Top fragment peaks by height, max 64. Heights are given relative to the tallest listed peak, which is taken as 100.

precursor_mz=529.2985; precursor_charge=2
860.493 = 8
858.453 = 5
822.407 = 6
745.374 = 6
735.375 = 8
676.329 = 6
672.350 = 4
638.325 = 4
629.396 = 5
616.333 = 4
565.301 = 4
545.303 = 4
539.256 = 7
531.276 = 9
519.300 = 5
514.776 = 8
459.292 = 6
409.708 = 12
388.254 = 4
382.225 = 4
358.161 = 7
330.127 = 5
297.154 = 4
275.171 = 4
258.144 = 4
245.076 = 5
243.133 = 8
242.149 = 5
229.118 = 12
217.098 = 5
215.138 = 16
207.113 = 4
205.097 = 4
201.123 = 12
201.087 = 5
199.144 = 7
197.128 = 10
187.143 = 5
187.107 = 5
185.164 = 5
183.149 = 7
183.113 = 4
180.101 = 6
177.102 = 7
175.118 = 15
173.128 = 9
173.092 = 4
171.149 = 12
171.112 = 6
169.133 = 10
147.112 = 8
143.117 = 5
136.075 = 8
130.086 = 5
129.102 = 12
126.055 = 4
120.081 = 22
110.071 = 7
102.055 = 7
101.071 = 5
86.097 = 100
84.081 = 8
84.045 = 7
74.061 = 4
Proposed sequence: LDEAAVALQK - secure
Mods: none; Molecular formula: C46H80N12O16; Theoretical neutral mass: 1056.5815 Da; Precursor mass error: +0.9 ppm; Explained intensity: 39%; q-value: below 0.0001; Measured neutral mass: 1056.582 Da
Annotation:
* 147.112 = y1
* 275.171 = y2
* 388.254 = y3
* 459.292 = y4
* 629.396 = y6
* 229.118 = b2
* 358.161 = b3
* 129.102 = y1-H2O
* 130.086 = y1-NH3
* 258.144 = y2-NH3
* 201.123 = a2
* 242.149 = int AAV
* 84.045 = imm E-H2O
* 84.081 = imm K-NH3
* 86.097 = imm L/I
* 101.071 = imm Q
* 102.055 = imm E
Apparently also in the isolation window: FSSPVNYSR (2+, m/z 528.76): y1 175.118, y4 539.256, y5 638.325, y6 735.375, y7 822.407

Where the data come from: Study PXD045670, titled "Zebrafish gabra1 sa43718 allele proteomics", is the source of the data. The sample under study is from Danio rerio. The enzyme used for digestion was trypsin. Tandem mass spectra were obtained on Q Exactive.